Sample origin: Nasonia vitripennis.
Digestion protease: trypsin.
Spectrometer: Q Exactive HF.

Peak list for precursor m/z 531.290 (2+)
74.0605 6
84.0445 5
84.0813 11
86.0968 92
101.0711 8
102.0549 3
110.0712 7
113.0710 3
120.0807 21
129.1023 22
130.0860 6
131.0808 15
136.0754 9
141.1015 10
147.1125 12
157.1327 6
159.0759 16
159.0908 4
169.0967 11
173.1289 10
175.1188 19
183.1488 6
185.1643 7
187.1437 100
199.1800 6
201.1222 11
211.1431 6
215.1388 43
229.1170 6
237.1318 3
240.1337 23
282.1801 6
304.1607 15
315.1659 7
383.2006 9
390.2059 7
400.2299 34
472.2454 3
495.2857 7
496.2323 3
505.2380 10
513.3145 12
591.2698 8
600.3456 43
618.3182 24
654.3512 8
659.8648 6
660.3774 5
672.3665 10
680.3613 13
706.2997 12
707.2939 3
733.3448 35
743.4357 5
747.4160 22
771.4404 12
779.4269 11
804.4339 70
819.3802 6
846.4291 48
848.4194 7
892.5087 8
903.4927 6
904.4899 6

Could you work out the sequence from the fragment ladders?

The neutral mass calculated from the precursor m/z 531.290 and charge 2+ is 1060.565 Da.

Series: y; read from: C-terminus; start: water plus a proton (19.018):
y1 175.1188: +156.1010 = R
y3 400.2299: +225.1111 = possibly P + Q
y4 513.3145: +113.0846 = L/I
y5 600.3456: +87.0311 = S
y6 747.4160: +147.0704 = F
y7 804.4339: +57.0179 = G
Intact peptide (MH+) less the final y ion: 257.14 = possibly E + K, or R + T

b series (read from the N-terminus; start 1.007, a proton):
b2 159.0759: +158.0686 = possibly A + S, or G + T
b(n) 315.1659: +156.0900 = possibly R, or G + V

The complement of y 804.4339 lies 99.07 from b 159.0759: V

Together the steps give <158.0686>VGFSL<225.1111>R, with each open stretch written as its mass. Mass does not tell L from I, so L stands for either.

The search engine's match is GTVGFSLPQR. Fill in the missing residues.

GT weighs 158.069, for the gap of 158.0686.
PQ weighs 225.111, for the gap of 225.1111.
The whole peptide comes to 1060.567 Da, against 1060.565 measured.

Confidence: 0.99
Peak labels: 74.0605 [imm(T)], 84.0445 [imm(Q-NH3)], 86.0968 [imm(L/I)], 101.0711 [imm(Q)], 120.0807 [imm(F)], 131.0808 [a2], 159.0759 [b2], 175.1188 [y1], 240.1337 [b3-H2O], 315.1659 [b4], 383.2006 [y3-NH3], 400.2299 [y3], 513.3145 [y4], 600.3456 [y5], 747.4160 [y6], 804.4339 [y7]